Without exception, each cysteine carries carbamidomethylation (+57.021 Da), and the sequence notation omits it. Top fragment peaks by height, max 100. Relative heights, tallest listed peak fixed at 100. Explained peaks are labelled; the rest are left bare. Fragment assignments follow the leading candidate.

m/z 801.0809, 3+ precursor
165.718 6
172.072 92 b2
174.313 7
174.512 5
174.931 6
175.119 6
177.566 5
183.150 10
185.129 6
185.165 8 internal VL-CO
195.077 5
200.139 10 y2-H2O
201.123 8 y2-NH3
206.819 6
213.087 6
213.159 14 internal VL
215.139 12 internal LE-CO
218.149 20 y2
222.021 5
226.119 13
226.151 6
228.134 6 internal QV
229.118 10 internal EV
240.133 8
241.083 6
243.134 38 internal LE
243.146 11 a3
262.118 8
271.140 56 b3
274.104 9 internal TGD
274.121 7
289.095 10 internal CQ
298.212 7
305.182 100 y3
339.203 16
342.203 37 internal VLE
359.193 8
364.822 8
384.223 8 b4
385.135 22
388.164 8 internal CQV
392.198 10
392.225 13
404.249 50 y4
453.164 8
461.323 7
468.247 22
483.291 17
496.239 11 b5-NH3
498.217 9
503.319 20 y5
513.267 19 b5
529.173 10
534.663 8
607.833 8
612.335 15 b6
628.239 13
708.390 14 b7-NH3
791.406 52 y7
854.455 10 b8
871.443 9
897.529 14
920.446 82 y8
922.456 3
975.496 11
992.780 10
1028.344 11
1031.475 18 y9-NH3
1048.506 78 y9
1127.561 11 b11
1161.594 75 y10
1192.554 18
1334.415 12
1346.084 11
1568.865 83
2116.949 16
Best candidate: GNVLEVLETGDILQECQVVSAK, confident, 99%
Modified residues: only the fixed ones
Formula: C102H173N27O37S
Error: +0.1 ppm
Explained intensity: 64%
Backbone bonds with an ion: 15 of 21
Neutral mass: 2400.221 Da
Residues whose order the peaks leave open: G1-N2, L7-E8, T9-D11, C16-Q17, A21-K22

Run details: Species of origin: Schistosoma mansoni. The sample: material: esophageal fragment; time: adult, 45 days after mouse infection. Proteins were digested with trypsin.